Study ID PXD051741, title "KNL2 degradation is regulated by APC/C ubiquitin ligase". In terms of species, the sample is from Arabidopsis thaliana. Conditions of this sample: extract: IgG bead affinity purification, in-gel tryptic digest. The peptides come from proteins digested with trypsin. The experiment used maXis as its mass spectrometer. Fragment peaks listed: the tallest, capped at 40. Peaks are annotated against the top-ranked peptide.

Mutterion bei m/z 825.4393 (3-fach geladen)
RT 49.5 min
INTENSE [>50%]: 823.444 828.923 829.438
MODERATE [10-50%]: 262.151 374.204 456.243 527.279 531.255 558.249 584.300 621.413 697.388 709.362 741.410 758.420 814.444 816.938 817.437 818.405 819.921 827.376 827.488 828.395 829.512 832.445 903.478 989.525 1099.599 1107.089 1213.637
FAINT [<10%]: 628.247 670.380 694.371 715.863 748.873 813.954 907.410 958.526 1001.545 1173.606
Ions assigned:
262.151: y2
1107.089: b20²⁺
758.420: y7
709.362: b12²⁺
1173.606: y21²⁺
958.526: y9
Assignment: KTFEATNVFEHLVSIGVKPDSR
Match probability: 0.60
Alternatives: something unlisted, probability 0.40
Measured neutral mass: 2473.296 Da